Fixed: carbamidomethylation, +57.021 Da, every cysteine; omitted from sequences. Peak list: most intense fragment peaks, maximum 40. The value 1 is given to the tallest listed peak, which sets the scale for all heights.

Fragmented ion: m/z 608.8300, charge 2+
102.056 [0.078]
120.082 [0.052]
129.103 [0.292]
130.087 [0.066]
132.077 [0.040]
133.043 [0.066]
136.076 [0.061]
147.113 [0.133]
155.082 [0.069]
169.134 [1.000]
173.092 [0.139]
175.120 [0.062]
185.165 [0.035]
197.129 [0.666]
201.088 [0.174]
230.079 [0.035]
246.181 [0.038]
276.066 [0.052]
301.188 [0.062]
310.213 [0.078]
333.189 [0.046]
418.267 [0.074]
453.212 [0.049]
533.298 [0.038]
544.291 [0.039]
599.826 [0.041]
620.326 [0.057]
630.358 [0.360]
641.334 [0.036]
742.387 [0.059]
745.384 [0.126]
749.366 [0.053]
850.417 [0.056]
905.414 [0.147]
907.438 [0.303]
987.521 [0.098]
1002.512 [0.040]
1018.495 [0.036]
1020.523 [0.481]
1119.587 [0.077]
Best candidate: PVLGTESDATVK (probable)
Molecular formula: C52H89N13O20 | Monoisotopic mass: 1215.6347 Da | Precursor error: +8.8 ppm | Bonds covered: 10 of 11 | Order taken from the database: A9-T10
What each peak is: a2 at 169.13, b2 at 197.13, y10 at 1020.52, y9 at 907.44, y1-H2O at 129.10, int(AT) at 173.09, y1 at 147.11, b3 at 310.21, Imm-E at 102.06, y11 at 1119.59, y4 at 418.27, int(AT-H2O) at 155.08, y1-NH3 at 130.09, y6 at 620.33, y8 at 850.42, y7 at 749.37, p-H2O++ at 599.83, y10-H2O at 1002.51, y2 at 246.18, y5 at 533.30

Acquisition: Origin (species): Homo sapiens. Experimental condition: material: cells; extract: HLA class I bound peptides (immunoprecipitation); fraction: SCX fraction 1. Fragmented by HCD.